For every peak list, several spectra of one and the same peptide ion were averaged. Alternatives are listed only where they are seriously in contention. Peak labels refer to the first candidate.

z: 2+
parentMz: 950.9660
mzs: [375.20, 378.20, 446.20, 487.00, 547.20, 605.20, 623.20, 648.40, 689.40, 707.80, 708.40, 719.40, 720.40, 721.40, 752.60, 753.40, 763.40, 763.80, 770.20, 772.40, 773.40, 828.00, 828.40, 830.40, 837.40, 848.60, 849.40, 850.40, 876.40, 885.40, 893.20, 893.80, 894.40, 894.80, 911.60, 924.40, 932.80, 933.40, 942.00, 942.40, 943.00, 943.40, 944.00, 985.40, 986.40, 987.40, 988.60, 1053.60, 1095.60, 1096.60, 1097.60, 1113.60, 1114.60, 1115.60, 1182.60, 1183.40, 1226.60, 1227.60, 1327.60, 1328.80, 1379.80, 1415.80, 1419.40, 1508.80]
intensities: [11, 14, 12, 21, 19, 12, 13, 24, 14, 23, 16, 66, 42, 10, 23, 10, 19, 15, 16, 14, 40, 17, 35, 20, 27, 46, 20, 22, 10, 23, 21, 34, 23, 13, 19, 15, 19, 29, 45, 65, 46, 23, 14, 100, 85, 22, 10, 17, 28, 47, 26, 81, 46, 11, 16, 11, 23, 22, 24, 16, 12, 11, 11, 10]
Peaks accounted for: 375.20 y3; 446.20 y4; 547.20 y5; 648.40 y6; 719.40 y7; 848.60 y8; 985.40 y9; 1113.60 y10; 1226.60 y11; 1327.60 y12; 707.80 y13^2; 772.40 y14^2; 893.80 y16^2; 1053.60 b9; 1182.60 b10; 830.40 y8-H2O; 1095.60 y10-H2O; 942.00 precursor-H2O^2; 849.40 y8 M+1; 1114.60 y10 M+1; 1183.40 b10 M+1; 1227.60 y11 M+1
Peptide: DLEESTLQHEATTASLR
Confidence: 99%
Modified residues: none
Molecular formula: C78H129N23O32
Monoisotopic mass: 1899.9174 Da
Matched intensity: 43%
Backbone bonds with an ion: 13 of 16
Order not fixed by the main ion series: L2-E3, S15-R17

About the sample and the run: The sample is from Danio rerio. Ions fragmented via CID. Fragment m/z values are accurate only to about 0.5.